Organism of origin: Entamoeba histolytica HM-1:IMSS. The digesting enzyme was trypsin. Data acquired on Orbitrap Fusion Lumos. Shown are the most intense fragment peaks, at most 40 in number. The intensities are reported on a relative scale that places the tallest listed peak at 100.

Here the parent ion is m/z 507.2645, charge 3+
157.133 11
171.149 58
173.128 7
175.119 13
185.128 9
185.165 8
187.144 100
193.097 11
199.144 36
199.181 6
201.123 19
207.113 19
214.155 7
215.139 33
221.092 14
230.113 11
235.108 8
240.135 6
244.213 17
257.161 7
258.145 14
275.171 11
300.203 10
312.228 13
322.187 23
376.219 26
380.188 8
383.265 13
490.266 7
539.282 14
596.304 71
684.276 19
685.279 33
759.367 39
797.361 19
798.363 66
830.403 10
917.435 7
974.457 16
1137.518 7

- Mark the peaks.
  275.171 y2 +QK; 376.219 y3 +T; 539.282 y4 +Y; 596.304 y5 +G; 759.367 y6 +Y; 380.188 y6^2; 830.403 y7 +A; 917.435 y8 +S; 974.457 y9 +G; 1137.518 y10 +Y; 199.144 b2 +VV; 312.228 b3 +I; 383.265 b4 +A; 257.161 y2-H2O; 258.145 y2-NH3; 171.149 a2; 157.133 internal-IA-CO; 185.128 internal-IA; 193.097 internal-YG-CO; 207.113 internal-AY-CO; 221.092 internal-YG; 230.113 internal-TQ; 235.108 internal-AY

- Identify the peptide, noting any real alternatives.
  - VVIAYGSAYGYTQK (near certain)

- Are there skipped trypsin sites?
  No.

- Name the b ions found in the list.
  b2, b3 and b4.